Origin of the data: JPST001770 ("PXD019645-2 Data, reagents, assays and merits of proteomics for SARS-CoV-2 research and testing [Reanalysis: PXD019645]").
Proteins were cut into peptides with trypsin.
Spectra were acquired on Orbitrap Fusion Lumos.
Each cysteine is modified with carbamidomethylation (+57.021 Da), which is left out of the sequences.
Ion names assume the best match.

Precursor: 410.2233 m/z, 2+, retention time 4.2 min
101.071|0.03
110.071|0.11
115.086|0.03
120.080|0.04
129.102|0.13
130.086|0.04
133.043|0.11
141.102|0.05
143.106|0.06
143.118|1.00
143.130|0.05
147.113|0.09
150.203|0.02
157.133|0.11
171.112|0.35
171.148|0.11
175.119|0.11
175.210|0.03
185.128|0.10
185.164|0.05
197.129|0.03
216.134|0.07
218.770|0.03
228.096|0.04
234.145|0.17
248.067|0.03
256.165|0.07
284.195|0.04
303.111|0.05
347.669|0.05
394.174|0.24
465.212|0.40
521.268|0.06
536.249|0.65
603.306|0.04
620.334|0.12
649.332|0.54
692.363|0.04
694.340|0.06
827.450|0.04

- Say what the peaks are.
  143.118 → a2
536.249 → y5
649.332 → y6
465.212 → y4
171.112 → b2
394.174 → y3
234.145 → y2
129.102 → y1-H2O
133.043 → immonium C(cam)
157.133 → int. LA-CO
185.128 → int. LA
147.113 → y1
216.134 → y2-H2O
256.165 → int. LAA
303.111 → int. AAC
130.086 → y1-NH3
284.195 → b3
248.067 → int. CS

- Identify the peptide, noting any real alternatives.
  AVLAACSK
Reliability: 99%
Also possible: none found

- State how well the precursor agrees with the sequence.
  Error 0.0 ppm vs. calculated m/z 410.2233.

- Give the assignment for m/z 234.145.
  The ion y2 accounts for m/z 234.145: the last 2 residues (SK), charge 1+.